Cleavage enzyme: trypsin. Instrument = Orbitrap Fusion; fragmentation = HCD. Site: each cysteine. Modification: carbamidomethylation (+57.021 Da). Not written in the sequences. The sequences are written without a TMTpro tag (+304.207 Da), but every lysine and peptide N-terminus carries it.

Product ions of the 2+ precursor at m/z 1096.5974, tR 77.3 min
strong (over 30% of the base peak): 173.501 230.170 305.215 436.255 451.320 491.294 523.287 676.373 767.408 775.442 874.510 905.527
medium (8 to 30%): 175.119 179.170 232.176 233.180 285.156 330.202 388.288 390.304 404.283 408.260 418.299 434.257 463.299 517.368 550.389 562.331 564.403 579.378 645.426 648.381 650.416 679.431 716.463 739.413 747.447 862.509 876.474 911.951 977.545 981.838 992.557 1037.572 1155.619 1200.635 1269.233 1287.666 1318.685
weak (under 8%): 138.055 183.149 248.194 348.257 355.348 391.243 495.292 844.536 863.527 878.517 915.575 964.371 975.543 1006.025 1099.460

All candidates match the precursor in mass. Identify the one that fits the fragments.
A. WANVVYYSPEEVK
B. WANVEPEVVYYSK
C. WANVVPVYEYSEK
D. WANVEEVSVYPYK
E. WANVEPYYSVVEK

Candidate A: WANVVYYSPEEVK.

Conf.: high, 99%
Peak assignments: 451.320 y1, 775.442 b4, 305.215 intact tag, 874.510 b5, 676.373 b3, 905.527 y5, 491.294 b1, 992.557 y6, 747.447 a4, 562.331 b2, 1037.572 b6, 463.299 a1, 1318.685 y8, 1155.619 y7, 1287.666 b8, 550.389 y2, 1200.635 b7, 679.431 y3, 648.381 a3, 285.156 int(ANV)